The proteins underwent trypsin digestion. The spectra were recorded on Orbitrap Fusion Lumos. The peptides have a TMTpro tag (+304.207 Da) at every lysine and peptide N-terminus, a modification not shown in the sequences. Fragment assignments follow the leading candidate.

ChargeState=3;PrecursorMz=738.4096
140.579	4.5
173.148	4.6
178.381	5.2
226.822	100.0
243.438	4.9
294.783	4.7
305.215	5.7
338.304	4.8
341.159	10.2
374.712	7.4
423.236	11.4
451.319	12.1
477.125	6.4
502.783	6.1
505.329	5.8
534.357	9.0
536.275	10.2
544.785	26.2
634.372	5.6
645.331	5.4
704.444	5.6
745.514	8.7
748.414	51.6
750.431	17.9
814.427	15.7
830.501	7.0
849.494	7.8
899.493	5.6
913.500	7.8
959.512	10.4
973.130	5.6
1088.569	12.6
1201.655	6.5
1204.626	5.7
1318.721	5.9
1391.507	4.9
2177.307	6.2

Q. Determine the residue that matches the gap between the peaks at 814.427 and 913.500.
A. Gap: 99.073 | Match: valine (V) | Residue mass: 99.068

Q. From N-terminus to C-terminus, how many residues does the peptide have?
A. It contains 14 residues.

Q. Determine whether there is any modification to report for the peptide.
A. Yes. Mods: oxidation on M13.

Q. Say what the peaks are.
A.
m/z 305.215: whole tag
m/z 341.159: internal PWG
m/z 451.319: y1
m/z 505.329: b2
m/z 534.357: y2-CH4SO
m/z 634.372: b3
m/z 748.414: b4
m/z 750.431: y4-CH4SO
m/z 814.427: y4
m/z 849.494: y5-CH4SO
m/z 913.500: y5
m/z 1088.569: b7
m/z 1201.655: b8

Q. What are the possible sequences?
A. {"SLENPWGLVVSEM(ox)K": 0.99}

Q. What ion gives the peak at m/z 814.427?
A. The ion y4 gives the peak at m/z 814.427; it corresponds to the last 4 residues (SEMK), charge 1+.

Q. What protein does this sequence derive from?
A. Uncharacterized protein (Bd1260, Q6MNJ3), residues 157 to 170.

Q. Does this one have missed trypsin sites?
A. No site was missed.

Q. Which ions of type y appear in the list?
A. y1, y4 and y5.